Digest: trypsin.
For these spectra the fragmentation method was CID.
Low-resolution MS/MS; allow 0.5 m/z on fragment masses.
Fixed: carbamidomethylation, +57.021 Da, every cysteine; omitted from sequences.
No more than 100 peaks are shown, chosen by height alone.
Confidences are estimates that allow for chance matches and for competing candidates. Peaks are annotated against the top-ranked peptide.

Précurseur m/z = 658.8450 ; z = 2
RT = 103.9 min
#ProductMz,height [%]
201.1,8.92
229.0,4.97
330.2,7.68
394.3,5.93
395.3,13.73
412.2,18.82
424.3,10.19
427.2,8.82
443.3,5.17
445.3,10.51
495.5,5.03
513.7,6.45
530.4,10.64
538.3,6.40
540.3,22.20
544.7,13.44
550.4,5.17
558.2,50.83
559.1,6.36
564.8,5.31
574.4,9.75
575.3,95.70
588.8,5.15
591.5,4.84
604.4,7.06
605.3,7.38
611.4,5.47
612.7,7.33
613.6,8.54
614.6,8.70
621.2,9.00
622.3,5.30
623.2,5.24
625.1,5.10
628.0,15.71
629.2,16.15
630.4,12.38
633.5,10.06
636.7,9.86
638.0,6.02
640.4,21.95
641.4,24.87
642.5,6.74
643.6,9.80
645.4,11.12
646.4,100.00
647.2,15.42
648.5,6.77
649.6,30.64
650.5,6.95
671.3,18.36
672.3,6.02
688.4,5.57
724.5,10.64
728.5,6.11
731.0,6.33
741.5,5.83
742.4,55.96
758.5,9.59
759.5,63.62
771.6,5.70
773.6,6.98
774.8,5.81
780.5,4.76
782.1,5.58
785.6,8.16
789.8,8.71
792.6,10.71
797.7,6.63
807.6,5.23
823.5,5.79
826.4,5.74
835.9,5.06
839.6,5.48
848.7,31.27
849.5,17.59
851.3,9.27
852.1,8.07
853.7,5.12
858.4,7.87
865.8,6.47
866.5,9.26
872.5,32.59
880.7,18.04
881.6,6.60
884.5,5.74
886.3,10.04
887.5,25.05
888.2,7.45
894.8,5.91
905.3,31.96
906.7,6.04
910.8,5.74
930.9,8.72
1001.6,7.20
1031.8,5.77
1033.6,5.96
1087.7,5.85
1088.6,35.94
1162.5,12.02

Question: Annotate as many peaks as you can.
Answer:
ion	m/z
y5	646.4
y4	575.3
y6	759.5
b7	742.4
b5	558.2
y9	1088.6
y7	872.5
b8	905.3
prec-H2O^2+	649.6
b8-H2O	887.5
b5-H2O	540.3
y3	412.2
b6	671.3
y3-NH3	395.3
y9^2+	544.7
b10	1162.5
b7-H2O	724.5
b4	445.3
a2	201.1
b4-H2O	427.2
y8	1001.6
b5 isotope	559.1
b6 isotope	672.3
b9	1033.6
y3-H2O	394.3

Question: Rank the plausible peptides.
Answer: DISELIAYQEK[Label:13C(6)15N(2)], 99%

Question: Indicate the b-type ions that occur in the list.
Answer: b4, b5, b6, b7, b8, b9 and b10.

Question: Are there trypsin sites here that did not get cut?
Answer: No missed sites.

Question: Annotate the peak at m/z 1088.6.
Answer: At m/z 1088.6: y9, corresponding to the last 9 residues (SELIAYQEK), charge 1+.